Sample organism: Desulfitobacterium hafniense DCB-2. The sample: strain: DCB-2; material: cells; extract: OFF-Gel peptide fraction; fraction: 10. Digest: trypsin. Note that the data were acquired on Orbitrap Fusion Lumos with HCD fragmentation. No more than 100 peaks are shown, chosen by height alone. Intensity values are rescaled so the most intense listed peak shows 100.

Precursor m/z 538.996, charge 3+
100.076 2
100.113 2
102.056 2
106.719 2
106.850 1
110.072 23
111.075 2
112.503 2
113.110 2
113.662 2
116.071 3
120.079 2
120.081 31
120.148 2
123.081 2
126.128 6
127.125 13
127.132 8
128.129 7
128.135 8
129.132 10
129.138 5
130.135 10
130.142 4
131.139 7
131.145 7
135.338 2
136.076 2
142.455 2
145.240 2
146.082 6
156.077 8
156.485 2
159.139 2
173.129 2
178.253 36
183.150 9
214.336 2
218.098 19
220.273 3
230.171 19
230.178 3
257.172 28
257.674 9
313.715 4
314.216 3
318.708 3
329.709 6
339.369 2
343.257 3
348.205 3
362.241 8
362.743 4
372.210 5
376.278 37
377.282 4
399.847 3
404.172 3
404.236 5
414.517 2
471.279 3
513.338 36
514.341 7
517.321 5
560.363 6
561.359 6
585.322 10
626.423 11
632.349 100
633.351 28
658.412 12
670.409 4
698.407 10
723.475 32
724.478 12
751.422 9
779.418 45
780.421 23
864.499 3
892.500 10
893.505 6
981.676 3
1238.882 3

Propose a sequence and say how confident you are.
(+229.16)-SSLDFIPLHK(+229.16) [near certain, 99%]

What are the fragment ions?
110.072 (imm H) | 111.075 (imm H isotope) | 120.081 (imm F) | 126.128 (reporter) | 127.125 (reporter) | 127.132 (reporter) | 128.129 (reporter) | 128.135 (reporter) | 129.132 (reporter) | 129.138 (reporter) | 130.135 (reporter) | 130.142 (reporter) | 131.139 (reporter) | 131.145 (reporter) | 230.171 (whole tag) | 257.172 (y2++) | 257.674 (y2++ isotope) | 313.715 (y3++) | 314.216 (y3++ isotope) | 348.205 (internal-PLH) | 362.241 (y4++) | 362.743 (y4++ isotope) | 376.278 (y1) | 377.282 (y1 isotope) | 404.236 (b2) | 513.338 (y2) | 514.341 (y2 isotope) | 517.321 (b3) | 626.423 (y3) | 632.349 (b4) | 633.351 (b4 isotope) | 723.475 (y4) | 724.478 (y4 isotope) | 751.422 (a5) | 779.418 (b5) | 780.421 (b5 isotope) | 892.500 (b6) | 893.505 (b6 isotope)

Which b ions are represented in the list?
b2, b3, b4, b5 and b6.

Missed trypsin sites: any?
The peptide contains none.